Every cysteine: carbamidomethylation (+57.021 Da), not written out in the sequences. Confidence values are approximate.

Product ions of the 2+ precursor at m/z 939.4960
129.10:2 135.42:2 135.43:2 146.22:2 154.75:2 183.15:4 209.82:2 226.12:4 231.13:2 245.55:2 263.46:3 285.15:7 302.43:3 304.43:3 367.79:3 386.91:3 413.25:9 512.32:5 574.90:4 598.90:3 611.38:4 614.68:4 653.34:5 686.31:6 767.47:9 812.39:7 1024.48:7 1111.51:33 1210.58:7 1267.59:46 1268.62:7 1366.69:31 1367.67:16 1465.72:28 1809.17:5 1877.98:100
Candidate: KNAVVVGVSPDNAQSHQK
Probability: 0.90
Mods: none
Molecular formula: C79H132N26O27
Calculated mass: 1876.9755 Da
Intensity explained: 78%
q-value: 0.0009
Observed mass: 1876.977 Da
Stretches of unproven order: K1-V4, P10-D11, N12-K18
Annotation: 129.10 = y1-H2O, 226.12 = b2-NH3, 285.15 = NAV internal, 413.25 = b4, 512.32 = b5, 611.38 = b6, 767.47 = b8, 812.39 = y7, 1024.48 = y9, 1111.51 = y10, 1210.58 = y11, 1267.59 = y12, 1366.69 = y13, 1465.72 = y14, 1877.98 = prec

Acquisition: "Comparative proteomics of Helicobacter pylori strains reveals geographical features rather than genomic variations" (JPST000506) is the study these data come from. Sample details: organism: Helicobacter pylori. Digestion was done with trypsin.